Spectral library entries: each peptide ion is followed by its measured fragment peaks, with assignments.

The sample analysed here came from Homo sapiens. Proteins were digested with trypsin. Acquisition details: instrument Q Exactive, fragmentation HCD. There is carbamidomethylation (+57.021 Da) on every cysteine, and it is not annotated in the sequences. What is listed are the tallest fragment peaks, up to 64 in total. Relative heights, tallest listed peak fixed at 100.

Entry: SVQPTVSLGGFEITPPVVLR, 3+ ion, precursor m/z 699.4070
147.105	2	?
159.115	27	a2
171.115	5	int LG
173.131	2	?
175.121	6	y1
181.099	5	int PT-H2O
187.110	19	b2
199.110	5	int PT
204.137	2	?
215.141	6	int IT
228.137	3	int VQ
277.121	5	int FE
280.172	5	?
292.203	8	y5++
298.184	3	?
315.169	17	b3
340.730	34	y6++
363.201	2	?
367.203	4	?
381.214	3	?
385.215	5	int PTVS
387.279	3	y3
391.180	3	?
409.217	3	?
462.254	3	?
478.233	2	?
480.288	3	?
573.274	3	?
583.400	21	y5
591.293	6	?
594.331	8	b6-H2O
605.308	2	?
606.828	2	?
607.345	4	?
612.342	7	b6
663.428	4	y6-NH3
680.453	100	y6
723.379	3	?
737.471	6	?
740.397	3	?
741.408	4	?
759.397	3	?
781.502	57	y7
805.412	3	?
812.435	2	?
870.461	5	?
888.459	10	?
889.449	4	?
891.487	2	?
894.587	27	y8
896.573	2	?
909.459	2	?
926.506	5	b10
998.488	4	?
1001.524	4	?
1016.508	4	?
1023.631	14	y9
1102.595	3	?
1184.611	2	b12-H2O
1202.636	5	?
1203.610	3	?
1227.727	5	y11
1284.750	13	y12
1484.837	4	?
Match probability: 99%